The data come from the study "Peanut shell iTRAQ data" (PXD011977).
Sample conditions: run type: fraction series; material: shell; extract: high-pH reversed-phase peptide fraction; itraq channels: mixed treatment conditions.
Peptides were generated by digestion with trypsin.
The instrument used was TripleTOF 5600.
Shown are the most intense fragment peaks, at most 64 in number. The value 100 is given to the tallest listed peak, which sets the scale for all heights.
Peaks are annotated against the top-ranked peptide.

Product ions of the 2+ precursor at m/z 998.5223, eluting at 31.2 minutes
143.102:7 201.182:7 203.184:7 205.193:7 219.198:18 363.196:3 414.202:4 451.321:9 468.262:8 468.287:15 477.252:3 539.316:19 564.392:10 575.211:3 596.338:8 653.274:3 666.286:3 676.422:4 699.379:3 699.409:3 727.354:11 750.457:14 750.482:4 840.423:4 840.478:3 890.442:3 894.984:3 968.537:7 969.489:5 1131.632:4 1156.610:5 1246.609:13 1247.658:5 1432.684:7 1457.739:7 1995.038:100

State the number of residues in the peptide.
The peptide has 12 residues.

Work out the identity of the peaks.
| m/z | ion |
|---|---|
| 451.321 | y1 |
| 564.392 | y2 |
| 750.457 | y4 |
| 1156.610 | y7 |
| 1457.739 | y10 |
| 539.316 | b2 |
| 596.338 | b3 |
| 1246.609 | b8 |
| 1432.684 | b10 |
| 676.422 | y3-NH3 |

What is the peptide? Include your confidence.
[+304.2054]-YAGMLQYDGELK[+304.2054]
Probability correct: 0.99
Also possible: none found

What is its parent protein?
2,3-bisphosphoglycerate-independent phosphoglycerate mutase (Ahy_A04g018609, A0A445DE35), residues 316 to 327; number of other genes with the same peptide: 1.

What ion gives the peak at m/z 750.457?
Ion y4 is the peak at m/z 750.457: the last 4 residues (GELK), charge 1+.

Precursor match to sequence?
With a calculated m/z of 998.5371, the error comes to -14.8 ppm.

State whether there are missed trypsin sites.
Missed sites: 0.